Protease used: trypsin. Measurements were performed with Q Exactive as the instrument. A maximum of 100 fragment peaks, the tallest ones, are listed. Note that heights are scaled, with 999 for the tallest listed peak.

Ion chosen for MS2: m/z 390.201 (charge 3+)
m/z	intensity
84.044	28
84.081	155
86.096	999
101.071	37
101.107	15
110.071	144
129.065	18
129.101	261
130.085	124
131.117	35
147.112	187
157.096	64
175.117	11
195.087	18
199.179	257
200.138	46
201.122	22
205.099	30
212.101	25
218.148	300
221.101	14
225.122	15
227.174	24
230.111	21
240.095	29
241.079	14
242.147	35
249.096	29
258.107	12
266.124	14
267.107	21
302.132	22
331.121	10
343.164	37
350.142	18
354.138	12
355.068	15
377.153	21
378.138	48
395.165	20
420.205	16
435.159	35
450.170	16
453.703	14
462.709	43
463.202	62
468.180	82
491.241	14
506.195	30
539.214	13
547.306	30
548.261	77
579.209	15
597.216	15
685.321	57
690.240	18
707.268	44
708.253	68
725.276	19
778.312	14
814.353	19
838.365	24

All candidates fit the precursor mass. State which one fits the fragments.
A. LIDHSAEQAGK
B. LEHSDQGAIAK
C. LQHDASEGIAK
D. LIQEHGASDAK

Option D. The b and y ions that match come to 2 for A, 3 for B, 4 for C and 8 for D.

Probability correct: 99%
Fragment assignments:
86.10	L/I immonium
218.15	y2
129.10	y1-H2O
199.18	a2
147.11	y1
84.08	K-NH3 immonium
110.07	H immonium
130.09	y1-NH3
548.26	y6
463.20	y9-NH3(2+)
685.32	y7
200.14	y2-H2O
462.71	y9-H2O(2+)
343.16	y7(2+)
101.07	Q immonium
242.15	int IQ
240.10	int QE-H2O
249.10	int EH-H2O
84.04	E-H2O immonium
227.17	b2
201.12	y2-NH3
377.15	int QEH-H2O
267.11	int EH
230.11	int QE-CO
395.17	int QEH
195.09	int HG
129.07	int GA
420.21	y4
101.11	K immonium
266.12	y6-NH3(2+)
491.24	y5
258.11	int QE
331.12	int GASD